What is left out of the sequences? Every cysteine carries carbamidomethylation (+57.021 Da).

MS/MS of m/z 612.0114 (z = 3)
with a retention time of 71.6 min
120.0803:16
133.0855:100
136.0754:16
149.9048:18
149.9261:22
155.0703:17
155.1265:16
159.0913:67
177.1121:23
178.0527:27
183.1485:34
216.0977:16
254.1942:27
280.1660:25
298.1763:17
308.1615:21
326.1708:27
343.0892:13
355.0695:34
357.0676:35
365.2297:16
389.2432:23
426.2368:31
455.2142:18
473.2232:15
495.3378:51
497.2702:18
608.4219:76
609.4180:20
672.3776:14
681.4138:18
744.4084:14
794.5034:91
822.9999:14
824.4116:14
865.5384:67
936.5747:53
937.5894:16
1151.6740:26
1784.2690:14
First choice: ETLEPLSQAAWLLQVK(+8)
Confidence in the match: confident, 99%
Alternatives: none
Mods: a heavy SILAC label on K16; Formula: C78[13C]6H136N18[15N]2O25; Theoretical neutral mass: 1833.0127 Da; Backbone bonds with an ion: 9 of 15; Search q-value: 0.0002; Neutral mass: 1833.012 Da; Stretches of unproven order: E1-E4, P5-L6, S7-Q8, L13-Q14
Marked peaks:
120.0803:16 = none
133.0855:100 = none
136.0754:16 = none
149.9048:18 = none
149.9261:22 = none
155.0703:17 = none
155.1265:16 = y1
159.0913:67 = W immonium
177.1121:23 = none
178.0527:27 = none
183.1485:34 = none
216.0977:16 = internal-SQ
254.1942:27 = y2
280.1660:25 = internal-PLS-18
298.1763:17 = internal-PLS
308.1615:21 = none
326.1708:27 = b3-18
343.0892:13 = none
355.0695:34 = none
357.0676:35 = none
365.2297:16 = y3-17
389.2432:23 = y6-17^2
426.2368:31 = internal-PLSQ
455.2142:18 = b4-18
473.2232:15 = b4
495.3378:51 = y4
497.2702:18 = internal-PLSQA
608.4219:76 = y5
609.4180:20 = none
672.3776:14 = none
681.4138:18 = y12^2
744.4084:14 = none
794.5034:91 = y6
822.9999:14 = none
824.4116:14 = none
865.5384:67 = y7
936.5747:53 = y8
937.5894:16 = none
1151.6740:26 = y10
1784.2690:14 = none

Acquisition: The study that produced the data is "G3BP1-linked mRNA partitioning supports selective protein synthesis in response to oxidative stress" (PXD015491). The sample was taken from Homo sapiens. Proteolytic enzyme: trypsin. How were the spectra acquired? On Orbitrap Fusion Lumos, using HCD.